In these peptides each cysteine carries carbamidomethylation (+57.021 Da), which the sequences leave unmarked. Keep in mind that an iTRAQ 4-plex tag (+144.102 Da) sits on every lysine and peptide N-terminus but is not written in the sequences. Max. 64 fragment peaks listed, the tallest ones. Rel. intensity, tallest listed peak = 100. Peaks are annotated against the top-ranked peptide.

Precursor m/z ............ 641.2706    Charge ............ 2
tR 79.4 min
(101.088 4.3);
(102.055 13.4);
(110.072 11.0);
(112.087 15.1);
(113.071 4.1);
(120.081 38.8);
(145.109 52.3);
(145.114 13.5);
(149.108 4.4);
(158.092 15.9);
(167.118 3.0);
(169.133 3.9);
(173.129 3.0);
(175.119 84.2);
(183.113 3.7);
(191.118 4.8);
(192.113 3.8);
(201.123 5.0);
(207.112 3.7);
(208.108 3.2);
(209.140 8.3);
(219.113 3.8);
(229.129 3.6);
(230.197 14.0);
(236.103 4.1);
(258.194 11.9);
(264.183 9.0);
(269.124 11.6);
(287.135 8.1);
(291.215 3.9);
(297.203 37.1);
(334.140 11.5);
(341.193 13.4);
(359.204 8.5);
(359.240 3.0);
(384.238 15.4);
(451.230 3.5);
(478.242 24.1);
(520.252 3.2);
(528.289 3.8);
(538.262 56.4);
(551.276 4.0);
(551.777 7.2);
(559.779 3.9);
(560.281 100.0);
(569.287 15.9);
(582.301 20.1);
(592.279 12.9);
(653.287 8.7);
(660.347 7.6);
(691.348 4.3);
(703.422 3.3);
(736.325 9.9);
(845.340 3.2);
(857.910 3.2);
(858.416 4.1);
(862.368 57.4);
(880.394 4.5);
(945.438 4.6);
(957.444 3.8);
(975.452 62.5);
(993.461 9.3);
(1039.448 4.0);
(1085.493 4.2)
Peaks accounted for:
ion	m/z
imm. E	102.055
imm. R-NH3	112.087
imm. F	120.081
intact tag	145.109
y1-NH3+	158.092
y1+	175.119
a1+	230.197
b1+	258.194
y2-NH3+	287.135
b2-H2O+	297.203
b3-H3PO4+	384.238
y3+	451.230
y4-H2O+	520.252
y4+	538.262
p-H3PO4++	592.279
y5+	653.287
y6-CH4SO+	736.325
b7-H3PO4+	880.394
ID: LGS[Phospho]M[Oxidation]DSFER
Chance of being right: 0.99
Formula: C47[13C]3H81N13[15N]O21PS
Precursor error: +2.8 ppm
Matched intensity: 45%
Cleavages seen: 5 of 8
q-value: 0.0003
Organism: Mus musculus
Neutral mass: 1280.527 Da

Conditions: Organism: Mus musculus. Sample conditions: material: primary astrocytes; extract: singly phosphorylated peptides; fraction: 2. Protease used: trypsin. The peptides were measured on Q Exactive.